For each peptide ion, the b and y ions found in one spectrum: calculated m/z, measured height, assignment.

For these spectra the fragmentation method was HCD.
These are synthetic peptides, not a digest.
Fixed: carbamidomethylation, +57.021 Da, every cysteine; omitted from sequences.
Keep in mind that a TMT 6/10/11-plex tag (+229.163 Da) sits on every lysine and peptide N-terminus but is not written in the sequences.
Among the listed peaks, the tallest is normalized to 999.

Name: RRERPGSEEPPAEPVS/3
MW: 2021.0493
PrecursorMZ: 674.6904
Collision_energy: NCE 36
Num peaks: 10
106.050 30 y1
205.118 50 y2
302.171 300 y3
542.372 50 b2
599.336 80 b8^2
663.857 250 b9^2
696.356 30 y7
712.384 120 b10^2
796.429 260 b12^2
860.950 999 b13^2

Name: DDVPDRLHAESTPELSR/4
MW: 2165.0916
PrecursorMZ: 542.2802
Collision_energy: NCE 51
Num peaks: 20
175.119 320 y1
262.151 110 y2
301.169 50 y5^2
345.197 200 b1
375.235 270 y3
460.224 999 b2
464.240 549 b6^2
504.278 260 y4
520.782 100 b7^2
559.292 340 b3
589.312 130 b8^2
601.330 300 y5
624.830 20 b9^2
656.345 10 b4
689.352 20 b10^2
702.378 20 y6
771.372 150 b5
789.410 60 y7
911.458 30 y16^2
918.453 10 y8

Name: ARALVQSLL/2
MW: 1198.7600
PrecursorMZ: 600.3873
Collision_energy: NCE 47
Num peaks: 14
132.102 228 y1
245.186 158 y2
301.207 210 b1
321.218 491 b4^2
370.753 438 b5^2
434.782 999 b6^2
457.308 298 b2
478.298 263 b7^2
528.346 175 b3
534.840 18 b8^2
641.430 368 b4
740.498 386 b5
868.557 175 b6
955.589 70 b7

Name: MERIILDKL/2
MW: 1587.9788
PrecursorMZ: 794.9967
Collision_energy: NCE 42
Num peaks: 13
361.211 230 b1
489.360 939 y2
490.253 220 b2
550.374 150 y7^2
646.354 270 b3
717.471 220 y4
729.449 70 b8^2
759.438 40 b4
830.555 150 y5
872.523 50 b5
943.639 90 y6
985.607 80 b6
1100.634 999 b7

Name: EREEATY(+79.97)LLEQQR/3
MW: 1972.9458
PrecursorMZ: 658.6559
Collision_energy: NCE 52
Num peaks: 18
175.119 999 y1
258.161 390 b2^2
303.178 200 y2
322.682 160 b3^2
359.213 300 b1
387.203 549 b4^2
422.722 150 b5^2
431.236 300 y3
515.314 50 b2
560.279 250 y4
594.760 170 b7^2
644.357 50 b3
651.302 20 b8^2
673.363 220 y5
773.399 80 b4
786.447 110 y6
844.436 50 b5
945.484 70 b6

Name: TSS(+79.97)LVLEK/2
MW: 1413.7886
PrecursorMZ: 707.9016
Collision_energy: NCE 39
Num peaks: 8
331.218 649 b1
376.276 999 y1
418.250 320 b2
505.318 509 y2
618.402 769 y3
717.471 410 y4
797.401 70 b5
830.555 210 y5

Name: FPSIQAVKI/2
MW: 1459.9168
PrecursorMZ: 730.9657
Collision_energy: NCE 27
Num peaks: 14
377.239 999 b1
474.291 10 b2
489.360 130 y2
542.850 140 y8^2
561.323 30 b3
588.428 60 y3
659.465 70 y4
665.418 290 b8^2
787.524 90 y5
802.466 40 b5
873.503 30 b6
900.608 20 y6
972.572 50 b7
1084.693 470 y8

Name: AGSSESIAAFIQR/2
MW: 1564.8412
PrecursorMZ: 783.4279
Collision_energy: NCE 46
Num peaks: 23
175.119 749 y1
301.207 260 b1
303.178 160 y2
358.229 120 b2
416.262 80 y3
445.261 140 b3
532.293 160 b4
563.330 90 y4
633.328 160 y12^2
634.367 100 y5
661.335 490 b5
705.404 80 y6
748.367 999 b6
818.488 50 y7
861.452 360 b7
905.520 170 y8
932.489 470 b8
1003.526 230 b9
1034.563 30 y9
1121.595 20 y10
1150.594 20 b10
1208.627 30 y11
1265.648 60 y12

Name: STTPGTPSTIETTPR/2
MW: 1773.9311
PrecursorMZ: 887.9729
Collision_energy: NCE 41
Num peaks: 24
175.119 310 y1
272.172 639 y2
317.202 869 b1
373.219 160 y3
418.250 979 b2
474.267 609 y4
519.298 999 b3
603.310 120 y5
673.372 320 b5
716.394 110 y6
774.419 819 b6
817.441 100 y7
904.473 80 y8
958.504 120 b8
1001.526 420 y9
1059.552 150 b9
1102.574 40 y10
1159.595 110 y11
1172.636 30 b10
1256.648 599 y12
1301.679 40 b11
1357.696 60 y13
1402.726 10 b12
1458.743 80 y14

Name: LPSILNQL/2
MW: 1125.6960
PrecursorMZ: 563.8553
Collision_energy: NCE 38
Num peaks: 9
132.102 40 y1
260.160 60 y2
343.254 549 b1
374.203 20 y3
440.307 30 b2
527.339 480 b3
640.423 999 b4
753.507 360 b5
867.550 130 b6

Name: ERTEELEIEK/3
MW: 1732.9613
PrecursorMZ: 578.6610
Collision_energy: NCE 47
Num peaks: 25
258.161 110 b2^2
308.684 70 b3^2
359.213 759 b1
373.206 430 b4^2
376.276 829 y1
437.727 839 b5^2
494.269 250 b6^2
505.318 999 y2
515.314 110 b2
558.790 599 b7^2
615.332 50 b8^2
616.362 40 b3
618.402 430 y3
679.854 50 b9^2
688.385 20 y9^2
745.404 180 b4
747.445 240 y4
860.529 70 y5
874.447 350 b5
987.531 110 b6
989.572 20 y6
1116.573 290 b7
1118.614 20 y7
1229.657 20 b8
1358.700 20 b9

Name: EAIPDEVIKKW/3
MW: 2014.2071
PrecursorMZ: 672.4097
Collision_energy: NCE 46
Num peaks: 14
205.097 40 y1
359.213 639 b1
430.250 999 b2
543.334 599 b3
562.355 180 y2
630.908 40 y6^2
736.948 60 y8^2
755.414 220 b5
884.456 180 b6
919.613 80 y3
983.525 60 b7
1032.697 50 y4
1096.609 30 b8
1472.888 60 y8

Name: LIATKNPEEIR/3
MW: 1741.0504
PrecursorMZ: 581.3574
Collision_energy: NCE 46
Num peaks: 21
175.119 999 y1
288.203 909 y2
343.254 759 b1
417.246 210 y3
456.338 400 b2
493.344 260 b5^2
527.375 300 b3
546.288 30 y4
550.366 410 b6^2
557.825 10 y7^2
598.892 10 b7^2
628.423 140 b4
643.341 280 y5
643.867 40 y9^2
663.413 60 b8^2
700.409 40 y10^2
727.935 20 b9^2
757.384 60 y6
1114.642 40 y7
1215.689 20 y8
1286.727 40 y9

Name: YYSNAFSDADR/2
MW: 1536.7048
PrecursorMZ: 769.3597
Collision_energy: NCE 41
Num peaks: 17
175.119 999 y1
290.146 30 y2
361.183 470 y3
393.234 290 b1
476.210 30 y4
556.297 120 b2
563.242 60 y5
643.329 110 b3
710.310 30 y6
757.372 240 b4
781.348 100 y7
828.409 140 b5
895.390 20 y8
982.422 40 y9
1145.486 40 y10
1177.536 20 b8
1363.600 30 b10